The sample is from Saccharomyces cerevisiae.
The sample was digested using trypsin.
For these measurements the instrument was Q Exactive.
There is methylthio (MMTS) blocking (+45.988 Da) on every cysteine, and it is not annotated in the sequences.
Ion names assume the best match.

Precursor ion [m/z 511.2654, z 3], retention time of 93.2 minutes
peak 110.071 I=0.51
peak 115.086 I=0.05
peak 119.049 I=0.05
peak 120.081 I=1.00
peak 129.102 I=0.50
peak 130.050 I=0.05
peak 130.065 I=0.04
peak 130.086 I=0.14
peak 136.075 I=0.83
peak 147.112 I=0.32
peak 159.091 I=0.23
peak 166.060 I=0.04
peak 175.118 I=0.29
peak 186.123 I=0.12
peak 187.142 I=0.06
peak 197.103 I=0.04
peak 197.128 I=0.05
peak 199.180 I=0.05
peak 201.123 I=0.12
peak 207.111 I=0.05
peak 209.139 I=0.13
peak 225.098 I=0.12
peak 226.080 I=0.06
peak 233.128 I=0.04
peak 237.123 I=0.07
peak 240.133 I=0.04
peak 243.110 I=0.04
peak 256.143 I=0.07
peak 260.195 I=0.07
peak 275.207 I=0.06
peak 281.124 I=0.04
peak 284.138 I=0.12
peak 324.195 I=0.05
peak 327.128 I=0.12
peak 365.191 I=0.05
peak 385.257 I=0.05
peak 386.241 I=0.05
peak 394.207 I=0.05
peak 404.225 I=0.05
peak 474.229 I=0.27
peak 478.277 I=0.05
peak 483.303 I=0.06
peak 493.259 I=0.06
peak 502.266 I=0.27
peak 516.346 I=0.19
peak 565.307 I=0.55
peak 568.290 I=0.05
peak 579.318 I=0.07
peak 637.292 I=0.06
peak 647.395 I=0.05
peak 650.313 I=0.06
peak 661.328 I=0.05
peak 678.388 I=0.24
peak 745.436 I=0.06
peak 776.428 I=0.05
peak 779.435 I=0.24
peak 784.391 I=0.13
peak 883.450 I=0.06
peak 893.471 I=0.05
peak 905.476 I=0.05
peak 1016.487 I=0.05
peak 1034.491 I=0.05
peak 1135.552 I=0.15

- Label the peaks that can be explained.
  129.102 = y_1-H2O, 147.112 = y_1, 159.091 = Imm-W, 516.346 = y_4, 1135.552 = y_9, 130.086 = y_1-NH3, 275.207 = y_2, 324.195 = y_5++, 385.257 = y_3-H2O, 647.395 = y_5, 661.328 = y_10++, 776.428 = y_6, 568.290 = y_9++, 905.476 = y_7, 386.241 = y_3-NH3

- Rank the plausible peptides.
  LPWTEEEMIQKK (prob. 99%)